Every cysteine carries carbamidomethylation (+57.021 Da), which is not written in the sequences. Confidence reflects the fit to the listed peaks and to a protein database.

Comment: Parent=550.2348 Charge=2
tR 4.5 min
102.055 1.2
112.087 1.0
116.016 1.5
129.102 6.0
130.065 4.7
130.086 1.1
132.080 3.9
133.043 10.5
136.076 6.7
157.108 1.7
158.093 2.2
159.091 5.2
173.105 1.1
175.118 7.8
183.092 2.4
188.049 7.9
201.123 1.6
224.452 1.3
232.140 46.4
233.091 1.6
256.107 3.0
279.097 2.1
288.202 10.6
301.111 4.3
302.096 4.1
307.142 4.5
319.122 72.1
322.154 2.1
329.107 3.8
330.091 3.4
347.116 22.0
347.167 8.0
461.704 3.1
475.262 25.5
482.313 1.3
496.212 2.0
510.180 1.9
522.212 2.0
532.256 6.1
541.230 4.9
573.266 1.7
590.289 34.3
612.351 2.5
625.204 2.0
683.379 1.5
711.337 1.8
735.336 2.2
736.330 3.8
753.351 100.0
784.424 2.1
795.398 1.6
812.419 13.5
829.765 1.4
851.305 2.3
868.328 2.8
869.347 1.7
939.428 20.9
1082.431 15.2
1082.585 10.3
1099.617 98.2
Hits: {"CWYDKDGR": "firm"}
Elemental formula: C47H66N14O15S
Calculated monoisotopic mass: 1098.4553 Da
Precursor error: -0.2 ppm
Matched intensity: 63%
Backbone bonds with an ion: 7 of 7
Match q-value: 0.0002
Order not shown by the fragments: none
Annotated peaks: 175.12 y(1), 232.14 y(2), 347.17 y(3), 475.26 y(4), 590.29 y(5), 753.35 y(6), 939.43 y(7), 347.12 b(2), 510.18 b(3), 625.20 b(4), 868.33 b(6), 157.11 y(1)-H2O, 158.09 y(1)-NH3, 573.27 y(5)-NH3, 735.34 y(6)-H2O, 736.33 y(6)-NH3, 461.70 y(7)-NH3++, 329.11 b(2)-H2O, 851.31 b(6)-NH3, 133.04 a(1), 319.12 a(2), 541.23 p-H2O++, 279.10 internal YD, 112.09 immonium R-NH3, 136.08 immonium Y, 159.09 immonium W

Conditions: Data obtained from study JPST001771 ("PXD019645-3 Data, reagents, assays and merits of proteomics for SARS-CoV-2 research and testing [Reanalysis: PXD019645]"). Digestion of the proteins employed trypsin. The data come from Orbitrap Fusion Lumos.